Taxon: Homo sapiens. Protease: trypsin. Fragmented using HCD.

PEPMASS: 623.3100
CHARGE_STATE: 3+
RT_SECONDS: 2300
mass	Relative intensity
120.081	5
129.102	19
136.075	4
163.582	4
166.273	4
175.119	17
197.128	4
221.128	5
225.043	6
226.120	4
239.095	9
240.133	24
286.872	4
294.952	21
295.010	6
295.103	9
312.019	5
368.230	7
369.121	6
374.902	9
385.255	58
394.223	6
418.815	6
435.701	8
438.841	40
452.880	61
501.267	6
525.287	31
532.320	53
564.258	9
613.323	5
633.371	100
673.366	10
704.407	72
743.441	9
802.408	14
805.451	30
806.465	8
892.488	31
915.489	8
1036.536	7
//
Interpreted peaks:
633.371 → y(5)
704.407 → y(6)
385.255 → y(3)
532.320 → y(4)
892.488 → y(8)
805.451 → y(7)
240.133 → b(2)-H2O
175.119 → y(1)
435.701 → b(9)-H2O^2
368.230 → y(3)-NH3
1036.536 → y(10)
394.223 → y(7)-H2O^2
501.267 → b(5)
120.081 → imm(F)
Sequence: EKGSVESNGSSTATFPLR as its M+1 isotope
Match probability: 90%
PTMs: none; Share of listed intensity explained: 57%; Cleavages seen: 9 of 17; Protein: Neural cell adhesion molecule L1-like protein (CHL1, O00533); Position in protein: 1190-1207; Taxon: Homo sapiens; Measured neutral mass: 1866.908 Da (M+1 peak); Order not fixed by the main ion series: E1-V5, E6-N8, G9-S10, P16-L17